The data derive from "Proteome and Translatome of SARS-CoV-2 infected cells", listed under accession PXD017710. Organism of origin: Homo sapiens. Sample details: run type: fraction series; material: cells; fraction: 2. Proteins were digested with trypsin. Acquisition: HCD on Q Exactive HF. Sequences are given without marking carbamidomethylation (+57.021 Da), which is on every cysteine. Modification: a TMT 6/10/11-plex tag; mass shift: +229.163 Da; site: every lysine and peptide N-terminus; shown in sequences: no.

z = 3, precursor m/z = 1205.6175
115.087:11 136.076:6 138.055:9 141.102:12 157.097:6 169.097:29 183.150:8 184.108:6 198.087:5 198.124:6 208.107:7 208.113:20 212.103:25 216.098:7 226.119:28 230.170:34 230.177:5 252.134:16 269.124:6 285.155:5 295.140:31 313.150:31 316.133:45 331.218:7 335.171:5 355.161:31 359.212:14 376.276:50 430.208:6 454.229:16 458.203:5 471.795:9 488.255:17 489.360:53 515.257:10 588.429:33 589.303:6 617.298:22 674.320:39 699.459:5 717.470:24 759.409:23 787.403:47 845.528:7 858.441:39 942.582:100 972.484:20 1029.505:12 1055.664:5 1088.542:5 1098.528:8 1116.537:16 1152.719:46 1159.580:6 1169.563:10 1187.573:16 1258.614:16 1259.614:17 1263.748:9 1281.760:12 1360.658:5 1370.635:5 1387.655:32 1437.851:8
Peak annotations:
* 136.076 = immonium Y
* 141.102 = int. PA-CO
* 157.097 = int. GV
* 169.097 = int. PA
* 184.108 = int. PN-CO
* 198.087 = int. NT-H2O
* 198.124 = int. PQ-CO
* 212.103 = int. PN
* 216.098 = int. NT
* 226.119 = int. PQ
* 230.170 = tag ion
* 295.140 = int. PNT-H2O
* 313.150 = int. PNT
* 316.133 = int. PAM[+15.9949]
* 331.218 = a1
* 355.161 = int. PQE
* 359.212 = b1
* 376.276 = y1
* 454.229 = int. PQEV
* 471.795 = y6++
* 488.255 = b2
* 489.360 = y2
* 588.429 = y3
* 589.303 = a3
* 617.298 = b3
* 674.320 = b4
* 699.459 = y4-H2O
* 717.470 = y4
* 759.409 = a5
* 787.403 = b5
* 845.528 = y5
* 858.441 = b6
* 942.582 = y6
* 972.484 = b7
* 1029.505 = b8
* 1055.664 = y7
* 1088.542 = a9
* 1098.528 = b9-H2O
* 1116.537 = b9
* 1152.719 = y8
* 1159.580 = a10
* 1169.563 = b10-H2O
* 1187.573 = b10
* 1258.614 = b11
* 1259.614 = b11 isotope
* 1263.748 = y9-H2O
* 1281.760 = y9
* 1370.635 = b12-NH3
* 1387.655 = b12
* 1437.851 = y11
Proposed sequence: EEEGLANGSAAEPAM[+15.9949]PNTYGVEPLPQEVLK
Chance of being right: 0.99
Lower-ranked matches: none in contention
Chemical formula: C152[13C]8H254N36[15N]2O54S; Calculated mass: 3613.8227 Da; Backbone bonds with an ion: 22 of 29; Protein's organism: Homo sapiens; Stretches of unproven order: P13-Y19, G20-V21